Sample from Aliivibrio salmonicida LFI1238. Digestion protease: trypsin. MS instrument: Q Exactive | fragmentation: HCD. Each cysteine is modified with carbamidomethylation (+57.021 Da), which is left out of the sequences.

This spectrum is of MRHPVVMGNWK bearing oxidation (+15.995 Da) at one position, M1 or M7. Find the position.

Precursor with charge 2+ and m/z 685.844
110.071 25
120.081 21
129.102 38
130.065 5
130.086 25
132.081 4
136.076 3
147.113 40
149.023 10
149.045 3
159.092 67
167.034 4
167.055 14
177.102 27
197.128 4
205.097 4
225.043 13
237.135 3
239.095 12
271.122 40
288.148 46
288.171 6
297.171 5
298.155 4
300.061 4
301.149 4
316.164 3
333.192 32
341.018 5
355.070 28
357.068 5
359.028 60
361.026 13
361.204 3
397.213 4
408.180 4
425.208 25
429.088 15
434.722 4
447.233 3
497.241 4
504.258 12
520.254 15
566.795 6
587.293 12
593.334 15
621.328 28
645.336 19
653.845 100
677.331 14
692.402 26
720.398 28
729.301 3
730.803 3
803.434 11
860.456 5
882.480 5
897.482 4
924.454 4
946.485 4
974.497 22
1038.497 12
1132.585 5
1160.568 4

Result: site M7, MRHPVVM(+15.99)GNWK. Compatible with b2 at 288.148, b5 at 621.328 and b6 at 720.398: M7. Not compatible: M1.

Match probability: 0.99
Fragment matches:
110.071 → immonium H
129.102 → y1-H2O
130.086 → y1-NH3
147.113 → y1
159.092 → immonium W
197.128 → internal-PV
271.122 → b2-NH3
288.148 → b2
316.164 → y2-NH3
333.192 → y2
397.213 → a3
408.180 → b3-NH3
425.208 → b3
447.233 → y3
504.258 → y4
587.293 → y5-CH4SO
593.334 → a5
621.328 → b5
653.845 → precursor-CH4SO^2
677.331 → precursor-NH3^2
692.402 → a6
720.398 → b6
803.434 → b7-CH4SO
860.456 → b8-CH4SO
882.480 → y8-CH4SO
924.454 → b8
946.485 → y8
974.497 → b9-CH4SO
1038.497 → b9